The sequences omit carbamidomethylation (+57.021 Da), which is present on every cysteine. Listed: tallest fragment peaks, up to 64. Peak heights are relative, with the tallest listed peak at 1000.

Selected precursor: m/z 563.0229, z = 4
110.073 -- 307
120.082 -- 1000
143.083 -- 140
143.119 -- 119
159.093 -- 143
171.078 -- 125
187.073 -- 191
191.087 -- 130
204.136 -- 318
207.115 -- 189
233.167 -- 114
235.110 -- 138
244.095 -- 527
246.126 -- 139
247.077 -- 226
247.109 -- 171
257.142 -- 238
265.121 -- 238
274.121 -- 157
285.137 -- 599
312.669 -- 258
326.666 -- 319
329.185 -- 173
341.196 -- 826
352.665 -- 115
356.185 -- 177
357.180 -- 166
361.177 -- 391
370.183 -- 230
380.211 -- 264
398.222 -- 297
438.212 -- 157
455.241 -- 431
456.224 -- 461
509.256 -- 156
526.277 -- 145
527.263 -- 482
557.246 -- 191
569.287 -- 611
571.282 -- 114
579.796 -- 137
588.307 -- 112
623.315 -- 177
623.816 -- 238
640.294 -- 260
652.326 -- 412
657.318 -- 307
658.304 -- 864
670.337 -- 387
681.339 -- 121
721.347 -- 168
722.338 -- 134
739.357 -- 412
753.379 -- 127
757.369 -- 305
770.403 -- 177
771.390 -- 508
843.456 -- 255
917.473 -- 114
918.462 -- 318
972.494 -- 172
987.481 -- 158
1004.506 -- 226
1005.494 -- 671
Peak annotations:
204.136,y2 +GK
341.196,y3 +H
456.224,y4 +N[Deamidated]
527.263,y5 +A
658.304,y6 +M
771.390,y7 +I
918.462,y8 +F
1005.494,y9 +S
588.307,y11^2+ +GL
623.816,y12^2+ +A
681.339,y13^2+ +D
285.137,b2 +HF
398.222,b3 +I
455.241,b4 +G
569.287,b5 +N
670.337,b6 +T
757.369,b7 +S
438.212,y4-H2O
987.481,y9-H2O
579.796,y11-NH3^2+
380.211,b3-H2O
652.326,b6-H2O
326.666,b6-H2O^2+
739.357,b7-H2O
370.183,b7-H2O^2+
557.246,b11-H2O^2+
257.142,a2
187.073,int. DA
207.115,int. SF-CO
235.110,int. SF
244.095,int. DAG
247.077,int. MD
329.185,int. AGLS
357.180,int. DAGL
110.073,immonium H
120.082,immonium F
Candidate: HFIGNTSMDAGLSFIMAN[Deamidated]HGK, probability 0.99
Modified residues: deamidation on N18
Chemical formula: C98H149N27O30S2
Calculated mass: 2248.0405 Da
Intensity explained: 72%
Cleavages seen: 17 of 20
Species: Homo sapiens
Measured neutral mass: 2248.062 Da

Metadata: The sample material stems from Homo sapiens. Peptides were generated by digestion with trypsin. How were the ions fragmented? By HCD.